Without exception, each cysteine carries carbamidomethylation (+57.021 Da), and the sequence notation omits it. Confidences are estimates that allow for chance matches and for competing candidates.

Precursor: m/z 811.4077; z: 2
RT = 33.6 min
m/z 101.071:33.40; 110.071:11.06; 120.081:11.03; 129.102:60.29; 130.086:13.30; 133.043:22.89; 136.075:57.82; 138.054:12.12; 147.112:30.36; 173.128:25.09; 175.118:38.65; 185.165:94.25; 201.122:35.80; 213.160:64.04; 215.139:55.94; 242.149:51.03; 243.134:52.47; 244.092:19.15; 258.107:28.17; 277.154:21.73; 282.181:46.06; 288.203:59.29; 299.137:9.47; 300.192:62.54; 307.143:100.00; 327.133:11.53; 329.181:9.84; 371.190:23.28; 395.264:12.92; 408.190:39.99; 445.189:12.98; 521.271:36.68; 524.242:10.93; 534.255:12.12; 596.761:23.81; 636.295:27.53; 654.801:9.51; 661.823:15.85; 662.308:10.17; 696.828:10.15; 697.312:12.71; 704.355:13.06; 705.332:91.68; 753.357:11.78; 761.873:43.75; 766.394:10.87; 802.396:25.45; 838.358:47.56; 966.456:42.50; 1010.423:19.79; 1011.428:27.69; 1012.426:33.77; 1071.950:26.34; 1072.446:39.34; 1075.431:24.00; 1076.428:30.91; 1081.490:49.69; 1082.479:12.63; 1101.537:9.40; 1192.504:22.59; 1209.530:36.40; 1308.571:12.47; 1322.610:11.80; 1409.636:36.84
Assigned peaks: Q immonium = 101.071, y1-18 = 129.102, y1-17 = 130.086, C(cam) immonium = 133.043, y1 = 147.112, internal-LS-28 = 173.128, a2 = 185.165, internal-LS = 201.122, b2 = 213.160, internal-LT = 215.139, internal-LQ = 242.149, internal-QD = 244.092, b3-18 = 282.181, b3 = 300.192, y2 = 307.143, internal-SLQ = 329.181, b4-18 = 395.264, y3 = 408.190, internal-DDLT = 445.189, y4 = 521.271, y10-17(2+) = 596.761, y5 = 636.295, y11(2+) = 661.823, y12-17(2+) = 696.828, y12(2+) = 705.332, y13-17(2+) = 753.357, y13(2+) = 761.873, parent-18(2+) = 802.396, y7 = 838.358, y8 = 966.456, y9 = 1081.490, b10 = 1101.537, y10-17 = 1192.504, y10 = 1209.530, y11 = 1322.610, y12 = 1409.636
Peptide call: VLSLQDKSDDLTCK
P(correct): 99%
Mods: only the fixed ones
Elemental formula: C67H116N18O26S
Mass error: -1.3 ppm
Explained intensity: 67%
Source protein: Probable proline--tRNA ligase, mitochondrial (PARS2, Q7L3T8)
Location: 56-69
Observed mass: 1620.801 Da
Residues whose order the peaks leave open: S8-D9

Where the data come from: The sample material stems from Homo sapiens. Sample details: material: ejaculated spermatozoa. Digestion enzyme: trypsin. Dissociation method: HCD.